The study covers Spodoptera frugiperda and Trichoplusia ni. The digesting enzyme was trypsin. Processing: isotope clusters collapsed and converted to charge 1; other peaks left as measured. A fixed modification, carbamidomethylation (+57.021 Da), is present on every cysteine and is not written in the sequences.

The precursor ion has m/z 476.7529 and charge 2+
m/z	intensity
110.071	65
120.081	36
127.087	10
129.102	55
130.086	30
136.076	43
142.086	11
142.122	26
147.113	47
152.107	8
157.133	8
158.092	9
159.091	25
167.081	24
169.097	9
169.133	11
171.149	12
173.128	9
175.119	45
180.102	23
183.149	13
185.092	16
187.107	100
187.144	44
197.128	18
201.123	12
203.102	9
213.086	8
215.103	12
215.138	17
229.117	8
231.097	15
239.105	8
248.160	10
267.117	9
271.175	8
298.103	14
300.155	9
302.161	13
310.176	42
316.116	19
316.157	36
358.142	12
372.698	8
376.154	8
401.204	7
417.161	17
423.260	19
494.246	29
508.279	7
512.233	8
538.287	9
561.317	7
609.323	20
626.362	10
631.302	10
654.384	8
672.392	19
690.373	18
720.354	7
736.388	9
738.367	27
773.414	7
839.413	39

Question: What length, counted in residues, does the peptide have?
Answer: Length: 8 residues.

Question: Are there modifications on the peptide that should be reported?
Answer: None.

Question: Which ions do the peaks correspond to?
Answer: {"129.102": "y1-H2O", "130.086": "y1-NH3", "136.076": "imm Y", "147.113": "y1", "187.144": "a2", "197.128": "b2-H2O", "215.138": "b2", "298.103": "internal-EAD-H2O", "300.155": "internal-ADL", "310.176": "y2", "316.116": "internal-EAD", "417.161": "internal-TEAD", "423.260": "y3", "512.233": "b5-H2O", "538.287": "y4", "609.323": "y5", "720.354": "y6-H2O", "738.367": "y6", "839.413": "y7"}

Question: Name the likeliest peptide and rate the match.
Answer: ITEADLYK, 0.99

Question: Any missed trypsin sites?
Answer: No site was missed.